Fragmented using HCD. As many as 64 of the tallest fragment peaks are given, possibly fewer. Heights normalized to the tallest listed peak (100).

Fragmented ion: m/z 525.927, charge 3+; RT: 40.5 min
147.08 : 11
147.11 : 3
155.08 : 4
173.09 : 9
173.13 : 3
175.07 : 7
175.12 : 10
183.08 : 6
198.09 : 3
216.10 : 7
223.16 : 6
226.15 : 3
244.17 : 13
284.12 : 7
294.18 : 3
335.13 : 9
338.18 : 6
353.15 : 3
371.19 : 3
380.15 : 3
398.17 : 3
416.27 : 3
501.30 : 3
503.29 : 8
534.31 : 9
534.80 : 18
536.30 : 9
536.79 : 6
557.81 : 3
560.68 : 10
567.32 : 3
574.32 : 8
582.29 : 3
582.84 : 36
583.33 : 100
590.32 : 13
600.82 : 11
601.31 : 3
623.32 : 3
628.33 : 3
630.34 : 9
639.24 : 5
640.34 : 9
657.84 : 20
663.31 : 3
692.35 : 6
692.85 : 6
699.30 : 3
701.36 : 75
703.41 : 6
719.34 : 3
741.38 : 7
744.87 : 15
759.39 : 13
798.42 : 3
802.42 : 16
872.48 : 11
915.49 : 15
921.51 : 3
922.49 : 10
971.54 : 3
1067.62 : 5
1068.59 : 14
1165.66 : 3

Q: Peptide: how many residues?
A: Its length is 14 residues.

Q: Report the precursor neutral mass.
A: 1574.759 Da, where the mass equals 3 times (m/z − 1.00728).

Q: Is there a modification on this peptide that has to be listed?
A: No, there is none to report.

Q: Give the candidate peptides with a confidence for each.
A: SSSNERPDISSIQR (high, 99%)

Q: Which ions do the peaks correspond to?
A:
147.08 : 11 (a2)
147.11 : 3 (unknown)
155.08 : 4 (unknown)
173.09 : 9 (unknown)
173.13 : 3 (unknown)
175.07 : 7 (b2)
175.12 : 10 (y1)
183.08 : 6 (unknown)
198.09 : 3 (unknown)
216.10 : 7 (unknown)
223.16 : 6 (unknown)
226.15 : 3 (unknown)
244.17 : 13 (unknown)
284.12 : 7 (unknown)
294.18 : 3 (unknown)
335.13 : 9 (unknown)
338.18 : 6 (unknown)
353.15 : 3 (unknown)
371.19 : 3 (unknown)
380.15 : 3 (unknown)
398.17 : 3 (unknown)
416.27 : 3 (y3)
501.30 : 3 (unknown)
503.29 : 8 (y4)
534.31 : 9 (unknown)
534.80 : 18 (unknown)
536.30 : 9 (y9^2+)
536.79 : 6 (unknown)
557.81 : 3 (unknown)
560.68 : 10 (unknown)
567.32 : 3 (unknown)
574.32 : 8 (unknown)
582.29 : 3 (unknown)
582.84 : 36 (unknown)
583.33 : 100 (unknown)
590.32 : 13 (y5)
600.82 : 11 (y10^2+)
601.31 : 3 (unknown)
623.32 : 3 (unknown)
628.33 : 3 (unknown)
630.34 : 9 (unknown)
639.24 : 5 (unknown)
640.34 : 9 (unknown)
657.84 : 20 (y11^2+)
663.31 : 3 (unknown)
692.35 : 6 (y12-18^2+)
692.85 : 6 (y12-17^2+)
699.30 : 3 (unknown)
701.36 : 75 (y12^2+)
703.41 : 6 (y6)
719.34 : 3 (unknown)
741.38 : 7 (unknown)
744.87 : 15 (y13^2+)
759.39 : 13 (unknown)
798.42 : 3 (unknown)
802.42 : 16 (unknown)
872.48 : 11 (unknown)
915.49 : 15 (y8)
921.51 : 3 (unknown)
922.49 : 10 (unknown)
971.54 : 3 (unknown)
1067.62 : 5 (unknown)
1068.59 : 14 (unknown)
1165.66 : 3 (unknown)

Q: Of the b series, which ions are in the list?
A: b2.